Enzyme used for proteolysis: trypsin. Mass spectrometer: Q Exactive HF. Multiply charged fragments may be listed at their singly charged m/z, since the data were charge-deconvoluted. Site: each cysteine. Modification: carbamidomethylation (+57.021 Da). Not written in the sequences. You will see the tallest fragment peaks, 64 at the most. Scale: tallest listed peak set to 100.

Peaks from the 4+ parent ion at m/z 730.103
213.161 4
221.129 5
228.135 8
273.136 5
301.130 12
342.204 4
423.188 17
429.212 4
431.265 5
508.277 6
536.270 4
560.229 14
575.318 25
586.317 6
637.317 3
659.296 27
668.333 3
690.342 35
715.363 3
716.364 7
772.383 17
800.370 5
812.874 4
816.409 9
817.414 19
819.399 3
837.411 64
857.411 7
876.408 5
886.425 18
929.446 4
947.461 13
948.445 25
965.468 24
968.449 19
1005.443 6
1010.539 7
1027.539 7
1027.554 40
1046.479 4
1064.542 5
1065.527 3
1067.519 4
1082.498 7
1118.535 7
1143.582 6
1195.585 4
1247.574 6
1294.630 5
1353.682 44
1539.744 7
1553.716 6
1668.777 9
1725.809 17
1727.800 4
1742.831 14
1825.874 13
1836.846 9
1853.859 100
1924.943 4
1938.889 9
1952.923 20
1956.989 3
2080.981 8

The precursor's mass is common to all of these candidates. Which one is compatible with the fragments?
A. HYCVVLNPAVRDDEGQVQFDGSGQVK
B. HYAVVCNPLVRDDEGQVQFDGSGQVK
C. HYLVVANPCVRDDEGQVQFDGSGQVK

Best fit: A
Series b and y, matched ions: 17 for A, 13 for B and 14 for C.

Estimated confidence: confident, 99%
Fragment annotation: 431.265: y4, 575.318: y6, 690.342: y7, 837.411: y8, 965.468: y9, 1064.542: y10, 301.130: b2, 560.229: b4, 659.296: b5, 772.383: b6, 886.425: b7, 1539.744: b13, 1668.777: b14, 1725.809: b15, 1853.859: b16, 1952.923: b17, 2080.981: b18, 819.399: y8-H2O, 947.461: y9-H2O, 948.445: y9-NH3, 1836.846: b16-NH3, 968.449: b17-NH3²⁺, 273.136: a2, 1825.874: a16, 1924.943: a17, 213.161: internal VL, 228.135: internal LN